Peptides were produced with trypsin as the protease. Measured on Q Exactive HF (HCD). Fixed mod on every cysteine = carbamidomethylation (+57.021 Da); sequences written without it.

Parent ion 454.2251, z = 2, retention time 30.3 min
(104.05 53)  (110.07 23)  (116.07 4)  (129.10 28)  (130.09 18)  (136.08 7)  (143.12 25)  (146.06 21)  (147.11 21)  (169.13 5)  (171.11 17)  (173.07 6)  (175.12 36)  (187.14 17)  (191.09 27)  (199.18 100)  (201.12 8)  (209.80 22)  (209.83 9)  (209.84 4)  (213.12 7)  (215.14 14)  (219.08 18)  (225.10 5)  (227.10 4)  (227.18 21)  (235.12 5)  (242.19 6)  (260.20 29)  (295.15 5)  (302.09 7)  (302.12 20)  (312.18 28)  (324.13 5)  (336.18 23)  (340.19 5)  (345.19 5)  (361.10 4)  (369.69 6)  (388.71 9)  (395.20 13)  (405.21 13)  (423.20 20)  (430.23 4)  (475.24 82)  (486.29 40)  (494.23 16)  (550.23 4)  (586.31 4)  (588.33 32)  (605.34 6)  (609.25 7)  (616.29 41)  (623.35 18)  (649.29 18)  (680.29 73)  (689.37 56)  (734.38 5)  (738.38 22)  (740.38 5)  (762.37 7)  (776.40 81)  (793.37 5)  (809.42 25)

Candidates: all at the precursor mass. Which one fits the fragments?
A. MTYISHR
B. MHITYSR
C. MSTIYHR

Option C: MSTIYHR.

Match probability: 99%
Explained peaks: 104.05 is imm M | 110.07 is imm H | 136.08 is imm Y | 175.12 is y(1) | 191.09 is a(2) | 219.08 is b(2) | 295.15 is y(2)-NH3 | 302.12 is b(3)-H2O | 312.18 is y(2) | 336.18 is y(5)-H2O++ | 345.19 is y(5)++ | 388.71 is y(6)++ | 475.24 is y(3) | 588.33 is y(4) | 689.37 is y(5) | 776.40 is y(6)